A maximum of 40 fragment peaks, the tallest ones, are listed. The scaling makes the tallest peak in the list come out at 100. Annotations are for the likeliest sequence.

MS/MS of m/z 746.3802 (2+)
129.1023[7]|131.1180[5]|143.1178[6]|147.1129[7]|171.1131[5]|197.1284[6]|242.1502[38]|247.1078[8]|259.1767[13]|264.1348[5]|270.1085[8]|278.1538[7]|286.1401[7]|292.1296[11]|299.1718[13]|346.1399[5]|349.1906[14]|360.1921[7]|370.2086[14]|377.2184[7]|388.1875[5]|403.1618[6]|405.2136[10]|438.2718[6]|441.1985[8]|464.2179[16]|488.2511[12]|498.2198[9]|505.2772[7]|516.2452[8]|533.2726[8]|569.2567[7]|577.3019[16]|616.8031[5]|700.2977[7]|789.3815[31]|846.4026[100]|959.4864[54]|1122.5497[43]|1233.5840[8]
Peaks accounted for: 129.10 [y1-H2O], 143.12 [internal GL-CO], 147.11 [y1], 171.11 [internal GL], 242.15 [b3], 264.13 [internal QY-CO], 270.11 [internal GPD], 278.15 [y2], 292.13 [internal QY], 299.17 [internal GLQ], 349.19 [y3], 370.21 [b4], 405.21 [internal LQY], 441.20 [internal PDLD], 464.22 [y4], 505.28 [a5], 516.25 [b5-NH3], 533.27 [b5], 577.30 [y5], 616.80 [y11-H2O++], 789.38 [y7], 846.40 [y8], 959.49 [y9], 1122.55 [y10], 1233.58 [y11-NH3]
Proposed sequence: AGLQYLGPDLDAMK
Probability: 0.99
Formula: C66H106N16O21S
Monoisotopic mass: 1490.7439 Da
Share of listed intensity explained: 80%
Backbone bonds with an ion: 10 of 13
Order not fixed by the main ion series: A1-L3, P8-D9

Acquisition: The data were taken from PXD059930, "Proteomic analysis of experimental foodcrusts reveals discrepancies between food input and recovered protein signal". Protease: trypsin. For these measurements the instrument was Orbitrap Fusion and fragmentation was done by HCD.